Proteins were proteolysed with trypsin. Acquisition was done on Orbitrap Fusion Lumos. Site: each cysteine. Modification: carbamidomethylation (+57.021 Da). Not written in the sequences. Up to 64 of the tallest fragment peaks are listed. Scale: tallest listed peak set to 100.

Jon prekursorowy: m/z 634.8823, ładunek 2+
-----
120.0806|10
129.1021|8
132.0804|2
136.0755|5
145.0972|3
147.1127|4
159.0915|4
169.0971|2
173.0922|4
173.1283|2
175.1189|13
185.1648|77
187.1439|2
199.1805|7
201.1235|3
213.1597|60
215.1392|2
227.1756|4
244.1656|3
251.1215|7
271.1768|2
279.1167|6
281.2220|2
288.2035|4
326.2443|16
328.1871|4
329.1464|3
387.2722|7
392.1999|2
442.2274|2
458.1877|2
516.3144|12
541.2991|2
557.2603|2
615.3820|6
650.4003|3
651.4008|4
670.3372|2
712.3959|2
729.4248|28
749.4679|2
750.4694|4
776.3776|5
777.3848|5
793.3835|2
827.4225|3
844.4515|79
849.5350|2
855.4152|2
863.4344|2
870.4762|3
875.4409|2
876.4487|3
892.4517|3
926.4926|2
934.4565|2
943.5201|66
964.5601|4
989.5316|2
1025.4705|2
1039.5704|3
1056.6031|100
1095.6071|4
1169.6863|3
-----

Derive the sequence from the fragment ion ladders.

For precursor m/z 634.8823 and charge 2+: neutral mass 1267.750 Da.

Stepping through the y ions from the C-terminus, beginning from water plus a proton (19.018):
y1 175.1189: +156.1011 = R
y2 288.2035: +113.0846 = L/I
y3 387.2722: +99.0687 = V
y4 516.3144: +129.0422 = E
y5 615.3820: +99.0676 = V
y6 729.4248: +114.0428 = N
y7 844.4515: +115.0267 = D
y8 943.5201: +99.0686 = V
y9 1056.6031: +113.0830 = L/I
y10 1169.6863: +113.0832 = L/I
Step from the final y ion to the whole peptide (MH+): 99.07 = V

b series (read from the N-terminus; start 1.007, a proton):
b2 213.1597: +212.1524 = a gap that fits L/I + V (order open)
b3 326.2443: +113.0846 = L/I

The spectrum is assigned to VILVDNVEVIR, calculated mass 1267.750 Da. The masses do not tell L from I, so that choice is not read from the ladders.

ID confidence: very high, 99%
Peak assignments:
m/z 175.12: y1
m/z 288.20: y2
m/z 387.27: y3
m/z 516.31: y4
m/z 615.38: y5
m/z 729.42: y6
m/z 844.45: y7
m/z 943.52: y8
m/z 1056.60: y9
m/z 1169.69: y10
m/z 213.16: b2
m/z 326.24: b3
m/z 271.18: y2-NH3
m/z 712.40: y6-NH3
m/z 827.42: y7-NH3
m/z 926.49: y8-NH3
m/z 1039.57: y9-NH3
m/z 185.16: a2
m/z 199.18: int IL-CO
m/z 227.18: int IL
m/z 328.19: int LVD
m/z 329.15: int VDN
m/z 442.23: int LVDN
m/z 458.19: int DNVE